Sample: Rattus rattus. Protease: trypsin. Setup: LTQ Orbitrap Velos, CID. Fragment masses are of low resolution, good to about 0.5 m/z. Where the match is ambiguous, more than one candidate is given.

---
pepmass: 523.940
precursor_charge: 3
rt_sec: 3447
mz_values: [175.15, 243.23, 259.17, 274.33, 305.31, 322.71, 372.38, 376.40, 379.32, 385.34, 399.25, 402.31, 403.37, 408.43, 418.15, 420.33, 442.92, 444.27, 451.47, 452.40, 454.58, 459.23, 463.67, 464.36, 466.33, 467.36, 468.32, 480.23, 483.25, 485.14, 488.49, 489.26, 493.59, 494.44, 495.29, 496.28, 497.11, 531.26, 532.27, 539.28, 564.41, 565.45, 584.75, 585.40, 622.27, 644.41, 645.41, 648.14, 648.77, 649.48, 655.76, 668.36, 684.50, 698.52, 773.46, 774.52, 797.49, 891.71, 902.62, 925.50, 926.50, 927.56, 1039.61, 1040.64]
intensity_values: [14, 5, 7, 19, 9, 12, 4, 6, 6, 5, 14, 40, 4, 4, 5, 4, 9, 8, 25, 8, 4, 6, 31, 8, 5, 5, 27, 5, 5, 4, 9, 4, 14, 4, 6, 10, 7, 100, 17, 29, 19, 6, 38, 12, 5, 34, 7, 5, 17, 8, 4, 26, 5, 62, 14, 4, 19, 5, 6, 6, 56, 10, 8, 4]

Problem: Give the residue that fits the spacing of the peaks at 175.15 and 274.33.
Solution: Gap: 99.18 | Match: valine (V) | Residue mass: 99.07

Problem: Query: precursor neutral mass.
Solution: 1568.798 Da, i.e. (m/z − 1.00728) × 3.

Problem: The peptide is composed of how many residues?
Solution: The peptide has 10 residues.

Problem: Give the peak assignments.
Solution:
y1: 175.15
y2: 274.33
y3: 402.31
y4: 531.26
y5: 644.41
y5++: 322.71
y6: 773.46
y7: 902.62
b1: 468.32
b2: 539.28
b3: 668.36
b4: 797.49
b4++: 399.25
b5: 926.50
b5++: 463.67
b6: 1039.61
b7++: 584.75
b8++: 648.77
b9++: 698.52
y3-NH3: 385.34
y7-H2O++: 442.92
y3 M+1: 403.37
y4 M+1: 532.27
y5 M+1: 645.41
y6 M+1: 774.52
b5 M+1: 927.56
b6 M+1: 1040.64

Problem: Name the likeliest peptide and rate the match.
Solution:
1. [+304.2054]-YAEEELEQVR (99%)

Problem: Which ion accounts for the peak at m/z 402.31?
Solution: m/z 402.31, ion y3, the last 3 residues (QVR), charge 1+.

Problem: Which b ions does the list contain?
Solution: b1, b2, b3, b4, b5, b6, b7, b8 and b9.

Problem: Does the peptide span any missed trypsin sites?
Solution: No.

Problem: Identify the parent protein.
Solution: Stromal interaction molecule 1 (Stim1, P84903, Rattus norvegicus), residues 316 to 325; the same sequence is also encoded elsewhere (other genes: 1).